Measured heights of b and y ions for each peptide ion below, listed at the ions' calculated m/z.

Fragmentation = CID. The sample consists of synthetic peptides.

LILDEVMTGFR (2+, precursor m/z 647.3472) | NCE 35
227.18[17] [b2] / 306.15[2] [y5++] / 322.19[7] [y2] / 340.26[7] [b3] / 379.21[24] [y3] / 455.29[9] [b4]
480.26[36] [y4] / 534.26[22] [y9++] / 584.33[10] [b5] / 590.81[6] [y10++] / 611.30[53] [y5] / 683.40[18] [b6]
710.37[31] [y6] / 814.44[17] [b7] / 839.41[21] [y7] / 915.49[13] [b8] / 954.43[43] [y8] / 972.51[4] [b9]
1067.52[100] [y9] / 1119.58[4] [b10] / 1180.60[1] [y10]

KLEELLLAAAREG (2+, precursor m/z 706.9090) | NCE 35
242.19[5] [b2] / 361.18[14] [y3] / 371.23[24] [b3] / 432.22[33] [y4] / 457.28[24] [y9++] / 500.27[14] [b4]
503.26[67] [y5] / 521.80[10] [y10++] / 574.29[100] [y6] / 586.32[14] [y11++] / 604.87[57] [b11++] / 613.36[43] [b5]
669.39[48] [b12++] / 687.38[100] [y7] / 726.44[33] [b6] / 800.46[81] [y8] / 839.52[52] [b7] / 910.56[38] [b8]
913.55[43] [y9] / 981.60[24] [b9] / 1042.59[29] [y10] / 1052.64[14] [b10] / 1171.63[48] [y11] / 1284.72[33] [y12]

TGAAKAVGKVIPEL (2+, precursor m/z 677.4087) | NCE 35
230.11[2] [b3] / 261.14[1] [y2] / 301.15[2] [b4] / 358.20[41] [y3] / 429.25[2] [b5] / 471.28[6] [y4]
498.81[2] [b11++] / 500.28[4] [b6] / 527.34[7] [y10++] / 547.34[11] [b12++] / 562.86[4] [y11++] / 570.35[1] [y5]
598.37[6] [y12++] / 599.35[11] [b7] / 611.86[41] [b13++] / 626.88[3] [y13++] / 656.37[6] [b8] / 698.44[2] [y6]
755.47[17] [y7] / 784.47[4] [b9] / 854.53[7] [y8] / 883.54[8] [b10] / 925.57[11] [y9] / 996.62[100] [b11]
1053.67[2] [y10] / 1093.67[2] [b12] / 1124.70[2] [y11]

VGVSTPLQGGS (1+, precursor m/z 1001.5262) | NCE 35
348.15[3] [y4] / 541.30[5] [b6] / 558.29[100] [y6] / 654.38[3] [b7] / 659.34[14] [y7] / 746.37[27] [y8]
782.44[18] [b8] / 839.46[8] [b9] / 845.44[4] [y9] / 896.48[17] [b10] / 902.46[2] [y10]

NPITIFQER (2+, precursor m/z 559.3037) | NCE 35
175.12[2] [y1] / 212.10[8] [b2] / 290.15[2] [y4++] / 304.16[8] [y2] / 325.19[33] [b3] / 346.69[2] [y5++]
397.21[2] [y6++] / 426.23[14] [b4] / 432.22[19] [y3] / 453.76[21] [y7++] / 502.28[36] [y8++] / 539.32[12] [b5]
579.29[79] [y4] / 686.39[6] [b6] / 692.37[40] [y5] / 793.42[100] [y6] / 814.45[4] [b7] / 906.50[15] [y7]
943.49[2] [b8] / 1003.56[2] [y8]

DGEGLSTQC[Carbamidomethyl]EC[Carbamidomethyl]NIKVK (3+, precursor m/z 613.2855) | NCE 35
302.10[6] [b3] / 359.12[2] [b4] / 381.22[2] [y6++] / 445.74[1] [y7++] / 472.20[9] [b5] / 487.36[1] [y4]
525.76[3] [y8++] / 559.24[7] [b6] / 589.79[6] [y9++] / 601.40[19] [y5] / 640.31[20] [y10++] / 660.28[3] [b7]
683.83[90] [y11++] / 740.37[19] [y12++] / 761.43[2] [y6] / 768.88[100] [y13++] / 788.34[5] [b8] / 796.84[4] [b14++]
833.40[13] [y14++] / 846.37[4] [b15++]

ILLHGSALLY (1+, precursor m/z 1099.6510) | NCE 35
477.32[5] [b4] / 534.34[5] [b5] / 621.37[5] [b6] / 692.41[35] [b7] / 760.40[15] [y7] / 805.49[79] [b8]
873.48[9] [y8] / 918.58[100] [b9]

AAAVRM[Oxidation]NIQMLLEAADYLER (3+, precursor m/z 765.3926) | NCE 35
304.16[12] [y2] / 313.19[2] [b4] / 417.25[12] [y3] / 469.29[3] [b5] / 483.73[2] [y8++] / 486.26[3] [b9++]
540.27[5] [y9++] / 551.78[22] [b10++] / 580.31[45] [y4] / 596.81[7] [y10++] / 608.32[57] [b11++] / 616.32[3] [b6]
662.33[5] [y11++] / 664.86[75] [b12++] / 695.34[48] [y5] / 726.36[7] [y12++] / 729.38[100] [b13++] / 730.37[20] [b7]
782.91[5] [y13++] / 800.42[60] [b15++] / 837.41[37] [y7] / 839.93[5] [y14++] / 843.45[5] [b8] / 857.93[40] [b16++]
913.44[5] [y15++] / 939.47[35] [b17++] / 966.45[57] [y8] / 971.51[5] [b9] / 991.50[5] [y16++] / 996.01[57] [b18++]
1041.03[3] [y17++] / 1060.53[30] [b19++] / 1076.55[2] [y18++] / 1079.54[17] [y9] / 1102.55[5] [b10] / 1192.62[3] [y10]
1215.63[8] [b11]

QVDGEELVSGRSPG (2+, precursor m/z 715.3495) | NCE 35
228.13[1] [b2] / 260.12[9] [y3] / 343.16[5] [b3] / 416.23[8] [y4] / 473.25[38] [y5] / 529.23[6] [b5]
544.27[3] [y11++] / 560.28[100] [y6] / 585.79[3] [b11++] / 601.79[5] [y12++] / 629.31[21] [b12++] / 651.32[5] [y13++]
658.27[10] [b6] / 659.35[35] [y7] / 677.83[24] [b13++] / 771.35[17] [b7] / 772.43[24] [y8] / 870.42[50] [b8]
901.47[16] [y9] / 957.45[22] [b9] / 1014.47[6] [b10] / 1030.52[3] [y10] / 1087.54[10] [y11] / 1170.57[33] [b11]
1202.56[3] [y12] / 1257.61[56] [b12]

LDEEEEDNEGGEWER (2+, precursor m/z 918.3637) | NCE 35
304.16[8] [y2] / 358.16[3] [b3] / 487.20[8] [b4] / 488.71[2] [y8++] / 490.24[39] [y3] / 616.25[10] [b5]
619.28[13] [y4] / 676.30[30] [y5] / 733.33[100] [y6] / 739.79[2] [y12++] / 745.29[13] [b6] / 804.31[17] [y13++]
860.32[22] [b7] / 861.82[7] [y14++] / 862.37[32] [y7] / 974.36[10] [b8] / 976.41[34] [y8] / 1091.44[51] [y9]
1103.40[35] [b9] / 1160.42[9] [b10] / 1217.44[4] [b11] / 1220.48[44] [y10] / 1346.49[19] [b12] / 1349.52[24] [y11]
1478.57[8] [y12] / 1532.57[9] [b13] / 1607.61[1] [y13] / 1661.61[9] [b14]

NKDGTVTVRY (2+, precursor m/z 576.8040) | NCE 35
182.08[2] [y1] / 243.15[14] [b2] / 319.19[2] [y5++] / 338.18[9] [y2] / 358.17[22] [b3] / 415.19[2] [b4]
437.25[5] [y3] / 486.27[24] [b9++] / 516.24[7] [b5] / 519.78[26] [y9++] / 538.30[28] [y4] / 615.31[6] [b6]
637.37[23] [y5] / 716.36[2] [b7] / 738.41[9] [y6] / 795.44[70] [y7] / 815.43[4] [b8] / 910.46[100] [y8]

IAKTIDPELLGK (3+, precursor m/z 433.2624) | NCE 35
147.11[2] [y1] / 157.12[4] [b3++] / 185.13[9] [b2] / 204.13[6] [y2] / 313.22[6] [b3] / 317.22[9] [y3]
321.69[66] [b6++] / 328.70[68] [y6++] / 370.22[7] [b7++] / 386.22[16] [y7++] / 414.27[10] [b4] / 491.28[4] [b9++]
493.28[3] [y9++] / 527.36[7] [b5] / 547.83[2] [b10++] / 557.33[46] [y10++] / 559.34[5] [y5] / 576.34[3] [b11++]
592.85[100] [y11++] / 642.38[28] [b6] / 656.40[49] [y6] / 739.43[4] [b7] / 771.42[3] [y7] / 868.48[2] [b8]
981.56[2] [b9] / 985.56[2] [y9]

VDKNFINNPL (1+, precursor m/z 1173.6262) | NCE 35
457.24[4] [y4] / 570.32[3] [y5] / 604.31[9] [b5] / 717.39[43] [y6] / 831.44[34] [y7] / 945.48[100] [b8]
959.53[33] [y8] / 1042.53[20] [b9] / 1074.56[2] [y9]

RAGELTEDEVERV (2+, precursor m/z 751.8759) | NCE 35
274.19[10] [y2] / 403.23[6] [y3] / 414.21[13] [b4] / 502.30[16] [y4] / 527.29[6] [b5] / 545.27[16] [y9++]
615.29[3] [b11++] / 628.34[6] [b6] / 631.34[74] [y5] / 693.34[68] [b12++] / 757.38[6] [b7] / 872.41[100] [b8]
976.46[3] [y8] / 1001.45[32] [b9] / 1089.54[13] [y9] / 1100.52[13] [b10] / 1229.56[26] [b11] / 1275.61[10] [y11]
1346.64[6] [y12]